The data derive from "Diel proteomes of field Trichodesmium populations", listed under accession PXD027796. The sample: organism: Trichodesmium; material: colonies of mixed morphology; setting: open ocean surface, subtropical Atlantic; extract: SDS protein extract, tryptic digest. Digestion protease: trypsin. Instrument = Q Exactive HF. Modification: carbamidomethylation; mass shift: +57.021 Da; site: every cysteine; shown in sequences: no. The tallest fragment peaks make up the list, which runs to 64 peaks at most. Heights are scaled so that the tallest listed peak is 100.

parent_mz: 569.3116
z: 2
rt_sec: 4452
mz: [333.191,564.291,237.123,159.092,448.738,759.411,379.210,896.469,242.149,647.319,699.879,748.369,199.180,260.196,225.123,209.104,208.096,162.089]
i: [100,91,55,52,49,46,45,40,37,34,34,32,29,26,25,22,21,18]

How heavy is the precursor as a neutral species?
1136.609 Da. Working: subtract the proton mass 1.00728 from the m/z, then multiply by 2.

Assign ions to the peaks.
{"333.191": "y2", "759.411": "y6", "896.469": "y7", "448.738": "y7^2+", "242.149": "b2", "379.210": "b3", "564.291": "b5", "225.123": "b2-17", "209.104": "internal HA", "159.092": "W immonium"}

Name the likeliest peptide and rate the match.
LQHANLQWK, probability 95%

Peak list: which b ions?
b2, b3 and b5.

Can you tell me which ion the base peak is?
You are looking at y2 at m/z 333.191, which corresponds to the last 2 residues (WK), charge 1+.

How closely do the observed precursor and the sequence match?
A theoretical m/z of 569.3118 puts the error at -0.4 ppm.

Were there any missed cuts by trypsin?
Count: 0.